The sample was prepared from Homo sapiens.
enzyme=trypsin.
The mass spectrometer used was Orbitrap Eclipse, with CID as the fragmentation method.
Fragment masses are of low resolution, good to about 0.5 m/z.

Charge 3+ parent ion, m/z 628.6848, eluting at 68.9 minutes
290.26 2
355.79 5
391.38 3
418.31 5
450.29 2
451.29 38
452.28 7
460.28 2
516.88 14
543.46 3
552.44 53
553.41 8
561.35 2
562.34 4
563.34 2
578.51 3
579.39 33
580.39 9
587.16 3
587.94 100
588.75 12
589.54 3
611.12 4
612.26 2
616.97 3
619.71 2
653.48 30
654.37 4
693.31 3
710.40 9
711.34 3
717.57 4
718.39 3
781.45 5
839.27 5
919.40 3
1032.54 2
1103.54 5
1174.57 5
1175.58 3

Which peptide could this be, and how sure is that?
{"(+304.21)-QLEDELAAMQK(+304.21)": "confident"}

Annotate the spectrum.
y2++ 290.26
y3++ 355.79
y4++ 391.38
y1 451.29
y1 isotope 452.28
b6++ 516.88
b7-H2O++ 543.46
b7++ 552.44
y2-H2O 561.35
y2-NH3 562.34
y2-NH3 isotope 563.34
y2 579.39
y2 isotope 580.39
b8++ 587.94
b9++ 653.48
y3-NH3 693.31
y3 710.40
y3 isotope 711.34
y4 781.45
b5 919.40
b6 1032.54
b7 1103.54
b8 1174.57
b8 isotope 1175.58

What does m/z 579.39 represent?
Identity of m/z 579.39: y2 - the last 2 residues (QK), charge 1+.

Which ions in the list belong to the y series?
y1, y2, y3 and y4.